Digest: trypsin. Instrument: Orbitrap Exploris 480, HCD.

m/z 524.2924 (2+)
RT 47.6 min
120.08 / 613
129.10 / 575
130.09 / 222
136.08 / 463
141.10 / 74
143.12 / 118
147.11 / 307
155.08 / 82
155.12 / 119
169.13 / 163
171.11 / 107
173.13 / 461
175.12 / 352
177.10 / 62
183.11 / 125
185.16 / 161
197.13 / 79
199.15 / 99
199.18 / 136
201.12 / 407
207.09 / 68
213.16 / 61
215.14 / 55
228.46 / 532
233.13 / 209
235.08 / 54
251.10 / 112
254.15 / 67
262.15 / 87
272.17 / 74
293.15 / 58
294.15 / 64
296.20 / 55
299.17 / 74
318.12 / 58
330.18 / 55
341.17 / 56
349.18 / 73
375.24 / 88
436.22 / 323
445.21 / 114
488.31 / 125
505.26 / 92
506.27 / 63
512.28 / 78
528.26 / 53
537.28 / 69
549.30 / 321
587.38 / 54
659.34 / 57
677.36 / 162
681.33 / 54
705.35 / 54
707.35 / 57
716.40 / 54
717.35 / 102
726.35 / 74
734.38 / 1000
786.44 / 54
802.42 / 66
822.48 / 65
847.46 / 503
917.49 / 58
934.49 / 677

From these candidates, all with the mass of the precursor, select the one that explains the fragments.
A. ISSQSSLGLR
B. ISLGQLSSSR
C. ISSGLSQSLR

The answer is B, ISLGQLSSSR. b and y ions with a match: 4 for A, 11 for B and 5 for C.

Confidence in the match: secure
Assigned peaks: 143.12 is internal-LG-CO, 171.11 is internal-LG, 173.13 is a2, 175.12 is y1, 183.11 is b2-H2O, 201.12 is b2, 262.15 is y2, 296.20 is b3-H2O, 299.17 is internal-LGQ, 330.18 is y6-H2O++, 349.18 is y3, 436.22 is y4, 549.30 is y5, 659.34 is y6-H2O, 677.36 is y6, 717.35 is y7-NH3, 734.38 is y7, 786.44 is b8, 847.46 is y8, 934.49 is y9